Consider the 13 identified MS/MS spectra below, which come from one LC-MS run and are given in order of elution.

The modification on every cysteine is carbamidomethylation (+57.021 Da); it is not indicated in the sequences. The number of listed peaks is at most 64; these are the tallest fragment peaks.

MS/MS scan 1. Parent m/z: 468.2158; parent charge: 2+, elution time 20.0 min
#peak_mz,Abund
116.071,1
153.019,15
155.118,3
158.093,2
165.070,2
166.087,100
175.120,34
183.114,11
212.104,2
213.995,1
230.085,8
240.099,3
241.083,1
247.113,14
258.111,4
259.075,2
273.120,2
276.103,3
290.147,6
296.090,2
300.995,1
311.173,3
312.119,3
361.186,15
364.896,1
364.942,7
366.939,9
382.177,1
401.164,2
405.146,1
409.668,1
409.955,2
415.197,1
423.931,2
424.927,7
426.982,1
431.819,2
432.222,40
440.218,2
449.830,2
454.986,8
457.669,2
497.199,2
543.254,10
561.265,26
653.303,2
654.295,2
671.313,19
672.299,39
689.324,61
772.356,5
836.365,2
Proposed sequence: VM[Oxidation]QEAADR (almost certain)
Matched intensity: 60%
Bond coverage: 7 of 7
From protein: Steryl-sulfatase (STS, P08842)
Measured neutral mass: 934.417 Da
Peaks accounted for: y6 (689.324) | y4 (432.222) | y6-NH3 (672.299) | y1 (175.120) | y5 (561.265) | y6-H2O (671.313) | y3 (361.186) | b2 (247.113) | b2-CH4SO (183.114) | y5-H2O (543.254) | y2 (290.147) | int. QE (258.111) | b3-CH4SO (311.173) | int. QE-H2O (240.099) | int. M[Oxidation]Q (276.103) | y7 (836.365) | y2-NH3 (273.120) | y1-NH3 (158.093) | b4-CH4SO (440.218) | int. M[Oxidation]QE (405.146) | y4-NH3 (415.197)

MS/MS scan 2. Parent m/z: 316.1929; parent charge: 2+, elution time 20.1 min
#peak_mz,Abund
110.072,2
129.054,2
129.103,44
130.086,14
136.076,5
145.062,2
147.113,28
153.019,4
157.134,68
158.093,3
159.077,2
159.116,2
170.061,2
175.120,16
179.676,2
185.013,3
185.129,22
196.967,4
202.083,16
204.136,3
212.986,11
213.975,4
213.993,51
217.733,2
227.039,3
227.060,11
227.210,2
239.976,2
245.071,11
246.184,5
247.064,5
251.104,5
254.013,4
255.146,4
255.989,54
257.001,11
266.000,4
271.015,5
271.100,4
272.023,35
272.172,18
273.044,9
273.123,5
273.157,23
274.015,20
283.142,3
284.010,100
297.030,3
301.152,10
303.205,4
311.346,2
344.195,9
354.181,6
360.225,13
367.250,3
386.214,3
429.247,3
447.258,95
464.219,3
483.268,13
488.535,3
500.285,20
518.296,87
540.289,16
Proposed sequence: LASGGVK (almost certain)
Matched intensity: 45%
Bond coverage: 6 of 6
From protein: Steryl-sulfatase (STS, P08842)
Measured neutral mass: 630.371 Da
Peaks accounted for: y5 (447.258) | y6 (518.296) | a2 (157.134) | y1-H2O (129.103) | y1 (147.113) | b2 (185.129) | y6-H2O (500.285) | int. SGG (202.083) | y1-NH3 (130.086) | y4 (360.225) | int. SGGV (301.152) | y2 (246.184) | y3 (303.205) | y5-H2O (429.247)

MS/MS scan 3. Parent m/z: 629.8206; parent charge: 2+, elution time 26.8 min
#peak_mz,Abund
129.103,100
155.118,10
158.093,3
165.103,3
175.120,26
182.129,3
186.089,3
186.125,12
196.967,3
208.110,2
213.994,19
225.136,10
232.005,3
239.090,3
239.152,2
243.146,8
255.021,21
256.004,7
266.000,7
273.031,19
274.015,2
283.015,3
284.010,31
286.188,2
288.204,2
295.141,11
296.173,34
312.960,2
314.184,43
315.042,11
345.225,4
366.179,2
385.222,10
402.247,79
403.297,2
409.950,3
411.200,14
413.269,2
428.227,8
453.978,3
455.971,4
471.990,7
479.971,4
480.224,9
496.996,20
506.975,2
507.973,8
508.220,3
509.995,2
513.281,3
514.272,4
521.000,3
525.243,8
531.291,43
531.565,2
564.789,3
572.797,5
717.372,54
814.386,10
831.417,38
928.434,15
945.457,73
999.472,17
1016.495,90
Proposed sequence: GGKANNWEGGIR (almost certain)
Matched intensity: 64%
Bond coverage: 10 of 11
From protein: Steryl-sulfatase (STS, P08842)
Measured neutral mass: 1257.627 Da
Peaks accounted for: y9 (1016.495) | y4 (402.247) | y8 (945.457) | y6 (717.372) | b4 (314.184) | y5 (531.291) | y7 (831.417) | b4-H2O (296.173) | y1 (175.120) | y9-NH3 (999.472) | y8-NH3 (928.434) | b5-NH3 (411.200) | int. GK (186.125) | b3-H2O (225.136) | y7-NH3 (814.386) | y4-NH3 (385.222) | b5 (428.227) | b6-NH3 (525.243) | b3 (243.146) | y10(2+) (572.797) | y3 (345.225) | y5-H2O (513.281) | y1-NH3 (158.093) | int. AN (186.089) | y2 (288.204) | a4 (286.188)

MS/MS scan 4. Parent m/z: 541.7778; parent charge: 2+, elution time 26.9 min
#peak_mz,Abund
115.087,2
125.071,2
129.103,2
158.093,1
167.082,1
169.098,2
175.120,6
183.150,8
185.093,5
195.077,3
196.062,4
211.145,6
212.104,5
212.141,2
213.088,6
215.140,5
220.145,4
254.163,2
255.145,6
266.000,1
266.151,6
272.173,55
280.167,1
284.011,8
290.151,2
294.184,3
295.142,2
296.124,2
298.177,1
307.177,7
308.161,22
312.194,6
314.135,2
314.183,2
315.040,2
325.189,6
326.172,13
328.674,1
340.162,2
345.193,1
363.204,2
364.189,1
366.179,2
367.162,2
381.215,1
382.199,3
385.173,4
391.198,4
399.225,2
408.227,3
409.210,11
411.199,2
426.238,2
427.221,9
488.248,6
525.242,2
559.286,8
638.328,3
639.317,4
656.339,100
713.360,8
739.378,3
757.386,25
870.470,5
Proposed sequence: N[Deamidated]PLTPASEPR (almost certain)
Matched intensity: 79%
Bond coverage: 7 of 9
From protein: Steryl-sulfatase (STS, P08842)
Measured neutral mass: 1081.541 Da
Peaks accounted for: y6 (656.339) | y2 (272.173) | y7 (757.386) | b3-H2O (308.161) | b3 (326.172) | b4-H2O (409.210) | b4 (427.221) | y5 (559.286) | int. PL-CO (183.150) | y1 (175.120) | int. PLT (312.194) | int. PL (211.145) | y2-NH3 (255.145) | y4 (488.248) | b2 (213.088) | a2 (185.093) | y8 (870.470) | int. LT (215.140) | int. PASE (385.173) | y6-NH3 (639.317) | b2-NH3 (196.062) | b2-H2O (195.077) | y6-H2O (638.328) | int. PLT-H2O (294.184) | y7-H2O (739.378) | int. SEP-H2O (296.124) | y2-H2O (254.163) | int. PA (169.098) | int. SEP (314.135) | a4 (399.225) | y6(2+) (328.674) | a3 (298.177) | y1-NH3 (158.093)

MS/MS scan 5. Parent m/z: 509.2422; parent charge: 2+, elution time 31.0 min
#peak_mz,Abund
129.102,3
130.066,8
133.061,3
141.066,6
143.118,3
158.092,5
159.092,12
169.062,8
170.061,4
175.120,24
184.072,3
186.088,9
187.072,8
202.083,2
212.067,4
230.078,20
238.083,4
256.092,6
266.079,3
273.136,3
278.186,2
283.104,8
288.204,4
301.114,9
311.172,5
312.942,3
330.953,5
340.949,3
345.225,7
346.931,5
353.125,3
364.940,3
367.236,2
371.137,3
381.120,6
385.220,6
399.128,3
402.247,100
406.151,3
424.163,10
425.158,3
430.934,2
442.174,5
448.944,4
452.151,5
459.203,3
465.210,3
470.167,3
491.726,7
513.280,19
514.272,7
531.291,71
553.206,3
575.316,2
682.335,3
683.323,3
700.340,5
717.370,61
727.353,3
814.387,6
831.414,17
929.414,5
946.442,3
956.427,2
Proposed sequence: AN[Deamidated]NWEGGIR (almost certain)
Matched intensity: 71%
Bond coverage: 8 of 8
From protein: Steryl-sulfatase (STS, P08842)
Measured neutral mass: 1016.470 Da
Peaks accounted for: y4 (402.247) | y5 (531.291) | y6 (717.370) | y1 (175.120) | int. N[Deamidated]N (230.078) | y5-H2O (513.280) | y7 (831.414) | imm(W) (159.092) | b3 (301.114) | b2-H2O (169.062) | b3-H2O (283.104) | b2 (187.072) | y3 (345.225) | y7-NH3 (814.387) | y4-NH3 (385.220) | y1-NH3 (158.092) | y8-NH3 (929.414) | y6-NH3 (700.340) | y2 (288.204) | y8 (946.442) | b4-NH3 (470.167) | y8-NH3(2+) (465.210) | int. N[Deamidated]N-CO (202.083)

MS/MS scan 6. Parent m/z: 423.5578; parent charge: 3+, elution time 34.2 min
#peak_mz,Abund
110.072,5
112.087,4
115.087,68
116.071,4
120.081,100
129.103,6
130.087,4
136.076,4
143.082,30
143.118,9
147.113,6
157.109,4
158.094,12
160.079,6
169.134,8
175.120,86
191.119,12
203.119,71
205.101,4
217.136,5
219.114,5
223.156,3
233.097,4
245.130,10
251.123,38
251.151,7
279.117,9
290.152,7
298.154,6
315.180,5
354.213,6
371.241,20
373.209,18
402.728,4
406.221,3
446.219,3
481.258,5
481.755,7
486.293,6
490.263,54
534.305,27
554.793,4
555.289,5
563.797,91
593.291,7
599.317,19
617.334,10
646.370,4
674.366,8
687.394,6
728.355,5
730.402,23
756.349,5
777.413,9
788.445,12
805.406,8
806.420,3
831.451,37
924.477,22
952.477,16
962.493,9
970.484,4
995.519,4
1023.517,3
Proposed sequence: AAFMTGRYPVR (almost certain)
Matched intensity: 70%
Bond coverage: 6 of 10
From protein: Steryl-sulfatase (STS, P08842)
Measured neutral mass: 1267.652 Da
Peaks accounted for: imm(F) (120.081) | y9(2+) (563.797) | y1 (175.120) | a2 (115.087) | y8(2+) (490.263) | int. FM-CO (251.123) | y7-NH3 (831.451) | b2 (143.082) | y4 (534.305) | y6-NH3 (730.402) | y3 (371.241) | y10(2+) (599.317) | y1-NH3 (158.094) | int. AF-CO (191.119) | int. FM (279.117) | y8-NH3 (962.493) | y8-NH3(2+) (481.755) | b3 (290.152) | y3-NH3 (354.213) | y9-NH3(2+) (555.289) | int. TGR (315.180) | y8-H2O(2+) (481.258) | int. AF (219.114) | imm(Y) (136.076) | int. MT (233.097) | imm(R-NH3) (112.087) | y1-H2O (157.109) | int. MT-CO (205.101) | y9-H2O(2+) (554.793) | int. MTGR (446.219)

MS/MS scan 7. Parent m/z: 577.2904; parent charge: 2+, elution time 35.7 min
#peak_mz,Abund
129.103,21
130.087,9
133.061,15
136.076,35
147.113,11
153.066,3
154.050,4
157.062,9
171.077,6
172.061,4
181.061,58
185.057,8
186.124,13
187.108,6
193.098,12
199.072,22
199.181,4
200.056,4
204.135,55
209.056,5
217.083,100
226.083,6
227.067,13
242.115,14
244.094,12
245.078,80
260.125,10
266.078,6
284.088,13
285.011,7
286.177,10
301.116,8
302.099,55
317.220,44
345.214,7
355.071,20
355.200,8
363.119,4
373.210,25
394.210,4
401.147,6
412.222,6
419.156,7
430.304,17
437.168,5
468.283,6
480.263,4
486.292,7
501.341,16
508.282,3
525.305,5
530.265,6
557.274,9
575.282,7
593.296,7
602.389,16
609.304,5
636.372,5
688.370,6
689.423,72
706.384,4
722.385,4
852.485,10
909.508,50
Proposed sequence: DQ[Deamidated]GYSTALIGK (almost certain)
Matched intensity: 68%
Bond coverage: 9 of 10
From protein: Steryl-sulfatase (STS, P08842)
Measured neutral mass: 1152.566 Da
Peaks accounted for: a2 (217.083) | b2 (245.078) | y7 (689.423) | b3 (302.099) | y2 (204.135) | y9 (909.508) | y3 (317.220) | imm(Y) (136.076) | int. STAL (373.210) | y1-H2O (129.103) | y4 (430.304) | y6 (602.389) | y5 (501.341) | int. STA-H2O (242.115) | b3-H2O (284.088) | b2-H2O (227.067) | y2-H2O (186.124) | y1 (147.113) | int. STA (260.125) | y8 (852.485) | int. TAL (286.177) | y1-NH3 (130.087) | y7(2+) (345.214) | y2-NH3 (187.108) | int. Q[Deamidated]GYS (437.168)

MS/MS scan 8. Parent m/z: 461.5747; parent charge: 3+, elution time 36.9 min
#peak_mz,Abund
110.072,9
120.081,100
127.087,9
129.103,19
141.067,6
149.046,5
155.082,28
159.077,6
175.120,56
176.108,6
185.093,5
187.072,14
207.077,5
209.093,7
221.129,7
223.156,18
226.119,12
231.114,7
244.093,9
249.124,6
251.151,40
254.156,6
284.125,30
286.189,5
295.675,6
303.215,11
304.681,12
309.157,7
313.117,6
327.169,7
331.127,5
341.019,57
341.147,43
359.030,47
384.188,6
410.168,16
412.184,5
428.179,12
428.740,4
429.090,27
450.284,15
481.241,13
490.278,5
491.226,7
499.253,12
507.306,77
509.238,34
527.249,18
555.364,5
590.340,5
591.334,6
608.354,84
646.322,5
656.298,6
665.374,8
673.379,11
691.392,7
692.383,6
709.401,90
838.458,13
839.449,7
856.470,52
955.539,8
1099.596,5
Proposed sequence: PGEGSVFTTGFKR (almost certain)
Matched intensity: 70%
Bond coverage: 11 of 12
From protein: Steryl-sulfatase (STS, P08842)
Measured neutral mass: 1381.702 Da
Peaks accounted for: imm(F) (120.081) | y6 (709.401) | y5 (608.354) | y4 (507.306) | y1 (175.120) | y7 (856.470) | b4 (341.147) | b6-H2O (509.238) | b3 (284.125) | b2 (155.082) | b6 (527.249) | b5-H2O (410.168) | y3 (450.284) | int. GE (187.072) | y7-H2O (838.458) | a6 (499.253) | y5(2+) (304.681) | b5 (428.179) | y2 (303.215) | int. GEG (244.093) | a2 (127.087) | y8 (955.539) | y6-H2O (691.392) | y7-NH3 (839.449) | int. FT-CO (221.129) | int. FT-H2O (231.114) | y4(2+) (254.156) | y5-H2O(2+) (295.675) | int. FT (249.124) | int. TG-H2O (141.067) | int. TG (159.077) | y2-NH3 (286.189) | y4-NH3 (490.278) | y10 (1099.596) | y5-H2O (590.340) | int. GEGS (331.127) | y7(2+) (428.740)

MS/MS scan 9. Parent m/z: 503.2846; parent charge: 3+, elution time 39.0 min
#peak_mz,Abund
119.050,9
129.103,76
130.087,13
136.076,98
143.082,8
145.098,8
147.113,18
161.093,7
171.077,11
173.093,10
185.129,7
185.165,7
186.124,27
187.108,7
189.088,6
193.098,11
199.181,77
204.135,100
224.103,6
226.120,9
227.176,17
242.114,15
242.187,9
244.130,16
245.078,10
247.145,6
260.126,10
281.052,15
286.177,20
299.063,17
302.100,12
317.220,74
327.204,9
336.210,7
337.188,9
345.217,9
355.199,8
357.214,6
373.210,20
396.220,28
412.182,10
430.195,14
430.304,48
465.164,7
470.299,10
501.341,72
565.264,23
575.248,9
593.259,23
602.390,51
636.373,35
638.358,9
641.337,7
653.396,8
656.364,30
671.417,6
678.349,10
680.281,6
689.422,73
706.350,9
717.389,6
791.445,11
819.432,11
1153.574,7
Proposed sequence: LLKDQ[Deamidated]GYSTALIGK (almost certain)
Matched intensity: 78%
Bond coverage: 11 of 13
From protein: Steryl-sulfatase (STS, P08842)
Measured neutral mass: 1506.832 Da
Peaks accounted for: y2 (204.135) | imm(Y) (136.076) | a2 (199.181) | y1-H2O (129.103) | y3 (317.220) | y7 (689.422) | y5 (501.341) | y6 (602.390) | y4 (430.304) | b6 (656.364) | y2-H2O (186.124) | int. STAL (373.210) | int. TAL (286.177) | y1 (147.113) | b2 (227.176) | int. KD (244.130) | int. STA-H2O (242.114) | int. KDQ[Deamidated]G (430.195) | y1-NH3 (130.087) | int. DQ[Deamidated]G (302.100) | int. ST-H2O (171.077) | b7 (819.432) | int. DQ[Deamidated] (245.078) | int. STA (260.126) | int. TA (173.093) | b4 (470.299) | int. LK (242.187) | y7(2+) (345.217) | b6-H2O (638.358) | int. TA-CO (145.098) | y11 (1153.574) | int. AL (185.129) | int. ST-CO (161.093) | y2-NH3 (187.108) | y12(2+) (641.337) | int. DQ[Deamidated]GY (465.164) | y7-H2O(2+) (336.210) | y7-H2O (671.417) | int. LKD (357.214) | int. ST (189.088)

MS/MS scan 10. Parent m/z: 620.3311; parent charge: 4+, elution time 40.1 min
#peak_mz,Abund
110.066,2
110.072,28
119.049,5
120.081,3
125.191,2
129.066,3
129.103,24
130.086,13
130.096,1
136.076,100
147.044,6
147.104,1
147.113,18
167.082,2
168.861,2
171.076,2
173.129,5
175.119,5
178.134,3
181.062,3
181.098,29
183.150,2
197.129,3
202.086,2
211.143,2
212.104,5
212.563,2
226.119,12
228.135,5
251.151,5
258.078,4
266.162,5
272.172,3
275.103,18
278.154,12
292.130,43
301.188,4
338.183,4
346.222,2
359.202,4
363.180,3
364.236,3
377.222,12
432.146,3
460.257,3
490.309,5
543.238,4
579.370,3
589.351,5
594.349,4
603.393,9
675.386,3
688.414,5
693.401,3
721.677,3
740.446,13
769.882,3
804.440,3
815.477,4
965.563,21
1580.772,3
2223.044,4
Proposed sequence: YQLSIHKNPNTSEPQHLLVMK isolated at M+1 (highly likely)
Matched intensity: 70%
Bond coverage: 8 of 20
From protein: Sodium/potassium-transporting ATPase subunit alpha-1 (ATP1A1, P05023)
Measured neutral mass: 2477.295 Da (M+1 peak)
Peaks accounted for: imm(Y) (136.076) | b2 (292.130) | imm(H) (110.072) | y1-H2O (129.103) | y8 (965.563) | b2-NH3 (275.103) | y1 (147.113) | y6 (740.446) | y1-NH3 (130.086) | y2 (278.154) | y3 (377.222) | int. PQ (226.119) | y5 (603.393) | y4 (490.309) | int. IH (251.151) | int. HK (266.162) | int. PQHLL (589.351) | int. PQHLLV (688.414) | int. NP (212.104) | int. SIH (338.183) | int. PQH (363.180) | int. HLL (364.236)

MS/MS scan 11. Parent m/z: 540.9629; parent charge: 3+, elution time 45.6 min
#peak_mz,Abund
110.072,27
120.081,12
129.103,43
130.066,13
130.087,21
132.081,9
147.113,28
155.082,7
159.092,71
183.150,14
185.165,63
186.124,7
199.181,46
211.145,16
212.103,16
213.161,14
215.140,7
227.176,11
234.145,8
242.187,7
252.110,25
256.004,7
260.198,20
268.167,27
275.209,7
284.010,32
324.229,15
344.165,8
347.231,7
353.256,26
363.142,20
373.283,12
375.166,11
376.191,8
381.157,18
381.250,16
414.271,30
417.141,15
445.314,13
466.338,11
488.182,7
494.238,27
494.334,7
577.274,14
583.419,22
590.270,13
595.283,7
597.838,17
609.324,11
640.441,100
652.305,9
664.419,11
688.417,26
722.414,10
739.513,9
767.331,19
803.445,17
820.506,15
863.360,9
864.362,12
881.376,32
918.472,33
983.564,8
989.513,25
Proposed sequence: HNELTGDNVGPLILK isolated at M+1 (highly likely)
Matched intensity: 45%
Bond coverage: 12 of 14
From protein: CDGSH iron-sulfur domain-containing protein 2 (CISD2, Q8N5K1)
Measured neutral mass: 1619.867 Da (M+1 peak)
Peaks accounted for: y6 (640.441) | y1-H2O (129.103) | b8 (881.376) | y1 (147.113) | int. GPL (268.167) | b4 (494.238) | imm(H) (110.072) | b2 (252.110) | y5 (583.419) | y1-NH3 (130.087) | y2 (260.198) | b3-H2O (363.142) | b7 (767.331) | b3 (381.157) | int. GPLI (381.250) | int. PLI (324.229) | b5-H2O (577.274) | b8-NH3 (864.362) | y3 (373.283) | b7-H2O(2+) (375.166) | y7 (739.513) | b8-H2O (863.360) | b6 (652.305) | b5 (595.283) | y2-H2O (242.187)

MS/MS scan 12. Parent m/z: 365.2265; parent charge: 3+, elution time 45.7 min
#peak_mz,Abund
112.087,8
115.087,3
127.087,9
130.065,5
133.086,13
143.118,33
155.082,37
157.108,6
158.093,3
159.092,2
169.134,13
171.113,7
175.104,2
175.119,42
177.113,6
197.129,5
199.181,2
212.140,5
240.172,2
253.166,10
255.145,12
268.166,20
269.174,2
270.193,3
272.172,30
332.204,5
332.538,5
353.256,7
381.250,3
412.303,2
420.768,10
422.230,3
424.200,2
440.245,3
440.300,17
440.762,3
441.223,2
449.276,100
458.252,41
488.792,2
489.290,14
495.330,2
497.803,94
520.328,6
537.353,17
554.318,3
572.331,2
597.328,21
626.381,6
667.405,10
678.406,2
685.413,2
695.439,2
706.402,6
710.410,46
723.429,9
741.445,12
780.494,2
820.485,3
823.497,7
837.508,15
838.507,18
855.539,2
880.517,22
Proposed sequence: VPGILRWPR (almost certain)
Matched intensity: 80%
Bond coverage: 6 of 8
From protein: Steryl-sulfatase (STS, P08842)
Measured neutral mass: 1092.658 Da
Peaks accounted for: y7(2+) (449.276) | y8(2+) (497.803) | y5-NH3 (710.410) | y1 (175.119) | y3 (458.252) | int. PG (155.082) | int. GI-CO (143.118) | y2 (272.172) | y7-NH3 (880.517) | y4-NH3 (597.328) | int. PGI (268.166) | int. GILR (440.300) | int. PGILR (537.353) | y8-NH3(2+) (489.290) | a2 (169.134) | y2-NH3 (255.145) | y6(2+) (420.768) | int. PGILRW (723.429) | int. PG-CO (127.087) | imm(R-NH3) (112.087) | y6-NH3 (823.497) | int. GI (171.113) | y1-H2O (157.108) | y8(3+) isotope (332.538) | b2 (197.129) | y8(3+) (332.204) | int. PGIL (381.250) | int. LR (270.193) | y3-H2O (440.245) | y1-NH3 (158.093) | y7-NH3(2+) (440.762) | imm(W) (159.092) | y3-NH3 (441.223)

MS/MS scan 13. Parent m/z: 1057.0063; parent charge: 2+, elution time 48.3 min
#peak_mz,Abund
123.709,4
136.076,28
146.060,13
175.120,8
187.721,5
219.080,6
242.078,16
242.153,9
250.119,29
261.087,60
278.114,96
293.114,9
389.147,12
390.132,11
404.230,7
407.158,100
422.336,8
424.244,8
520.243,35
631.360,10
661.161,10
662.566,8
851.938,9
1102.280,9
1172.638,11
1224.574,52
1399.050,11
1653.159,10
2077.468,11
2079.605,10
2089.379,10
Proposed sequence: NYEIIQQPMSYDNLTQR (highly likely)
Matched intensity: 76%
Bond coverage: 7 of 16
From protein: Steryl-sulfatase (STS, P08842)
Measured neutral mass: 2111.998 Da
Peaks accounted for: b3 (407.158) | b2 (278.114) | b2-NH3 (261.087) | y10 (1224.574) | b4 (520.243) | a2 (250.119) | imm(Y) (136.076) | b3-H2O (389.147) | b3-NH3 (390.132) | y5 (631.360) | int. IQ (242.153) | int. YE (293.114) | y1 (175.120) | y3 (404.230) | int. MS (219.080)

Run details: Source species: Homo sapiens. The digesting enzyme was trypsin. Peptides were fragmented with HCD.